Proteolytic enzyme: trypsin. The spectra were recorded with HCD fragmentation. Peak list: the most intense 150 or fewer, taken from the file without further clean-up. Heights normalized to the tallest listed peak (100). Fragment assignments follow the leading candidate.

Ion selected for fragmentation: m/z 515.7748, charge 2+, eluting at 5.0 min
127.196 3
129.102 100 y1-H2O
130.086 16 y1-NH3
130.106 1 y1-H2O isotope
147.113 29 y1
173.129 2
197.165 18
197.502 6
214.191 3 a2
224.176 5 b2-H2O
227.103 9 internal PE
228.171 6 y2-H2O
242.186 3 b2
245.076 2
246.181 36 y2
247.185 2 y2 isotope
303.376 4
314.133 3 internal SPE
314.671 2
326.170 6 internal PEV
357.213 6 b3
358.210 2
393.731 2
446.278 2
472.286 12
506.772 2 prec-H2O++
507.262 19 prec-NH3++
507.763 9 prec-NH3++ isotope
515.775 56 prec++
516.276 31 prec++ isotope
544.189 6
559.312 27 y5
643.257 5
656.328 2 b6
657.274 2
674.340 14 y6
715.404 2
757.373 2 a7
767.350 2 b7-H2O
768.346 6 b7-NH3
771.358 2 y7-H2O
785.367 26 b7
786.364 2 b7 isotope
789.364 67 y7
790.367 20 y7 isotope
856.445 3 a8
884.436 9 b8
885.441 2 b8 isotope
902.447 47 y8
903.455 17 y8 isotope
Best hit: KIDDSPEVK (prob. 99%)
Theoretical neutral mass: 1029.5342 Da
Error: +0.8 ppm
Precursor neutral mass: 1029.535 Da
Order taken from the database: S5-P6